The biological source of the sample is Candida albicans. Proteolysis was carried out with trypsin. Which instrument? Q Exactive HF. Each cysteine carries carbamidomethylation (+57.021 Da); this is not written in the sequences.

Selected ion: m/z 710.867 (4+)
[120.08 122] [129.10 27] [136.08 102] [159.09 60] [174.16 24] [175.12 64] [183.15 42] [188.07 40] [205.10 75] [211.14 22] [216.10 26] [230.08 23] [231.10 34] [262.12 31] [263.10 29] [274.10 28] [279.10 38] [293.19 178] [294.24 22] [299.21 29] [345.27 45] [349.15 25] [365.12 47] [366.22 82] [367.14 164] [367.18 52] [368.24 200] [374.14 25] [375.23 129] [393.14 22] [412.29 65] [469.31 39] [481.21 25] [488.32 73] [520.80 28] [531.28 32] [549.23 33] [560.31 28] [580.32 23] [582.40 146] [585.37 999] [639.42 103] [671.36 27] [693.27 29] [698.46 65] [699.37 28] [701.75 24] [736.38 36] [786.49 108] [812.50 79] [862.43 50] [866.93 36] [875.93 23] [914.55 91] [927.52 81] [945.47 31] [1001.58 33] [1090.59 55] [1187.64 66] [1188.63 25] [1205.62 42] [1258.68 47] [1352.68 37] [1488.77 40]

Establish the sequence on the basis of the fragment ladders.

The precursor has m/z 710.867 and charge 4+, which gives a neutral mass of 2839.439 Da.

y ladder, read from the C-terminal end, beginning with water plus a proton (19.018):
y1 175.12: +156.10 = R
y3 375.23: +200.11 = possibly L/I + S, or T + V (order not shown)
y4 488.32: +113.09 = L/I
y5 585.37: +97.05 = P
y6 698.46: +113.09 = L/I
y7 812.50: +114.04 = N
y8 927.52: +115.02 = D
y9 1090.59: +163.07 = Y
y10 1205.62: +115.03 = D
y11 1352.68: +147.06 = F
From the last y ion to the intact peptide (MH+): 1487.77 = a gap that this step does not resolve

b ions: N-terminus first, starting mass one proton (1.007):
b 299.21: +298.20 = a gap that this step does not resolve
b 412.29: +113.08 = L/I
b 469.31: +57.02 = G
b 582.40: +113.09 = L/I
b 639.42: +57.02 = G
b 786.49: +147.07 = F
b 914.55: +128.06 = Q
b 1001.58: +87.03 = S
b 1187.64: +186.06 = possibly W, or A + D, or E + G (order not shown)
b 1258.68: +71.04 = A
b 1488.77: +230.09 = possibly E + T, or M + V (order not shown)

Putting the steps together: {298.20}LGLGFQS{186.06}A{230.09}FDYDNLPL{200.11}R. This is not a full sequence. I and L are not distinguished.

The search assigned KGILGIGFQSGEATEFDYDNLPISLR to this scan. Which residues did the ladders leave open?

- KGI: calculated 298.200, observed 298.20
- GE: calculated 186.064, observed 186.06
- TE: calculated 230.090, observed 230.09
- SL: calculated 200.116, observed 200.11
Calculated mass 2839.439 Da; observed 2839.439 Da.

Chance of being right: 0.99
Peaks accounted for: {"120.08": "Imm-F", "136.08": "Imm-Y", "175.12": "y(1)", "183.15": "int LP-CO", "205.10": "int GF", "211.14": "int LP", "216.10": "int QS", "230.08": "int DN", "231.10": "int TE", "263.10": "int FD", "274.10": "int SGE", "279.10": "int DY", "293.19": "y(5)++", "299.21": "b(3)", "375.23": "y(3)", "393.14": "int YDN", "412.29": "b(4)", "469.31": "b(5)", "488.32": "y(4)", "520.80": "b(11)-H2O++", "582.40": "b(6)", "585.37": "y(5)", "639.42": "b(7)", "671.36": "b(14)-H2O++", "698.46": "y(6)", "786.49": "b(8)", "812.50": "y(7)", "866.93": "b(17)-H2O++", "875.93": "b(17)++", "914.55": "b(9)", "927.52": "y(8)", "1001.58": "b(10)", "1090.59": "y(9)", "1187.64": "b(12)", "1205.62": "y(10)", "1258.68": "b(13)", "1352.68": "y(11)", "1488.77": "b(15)"}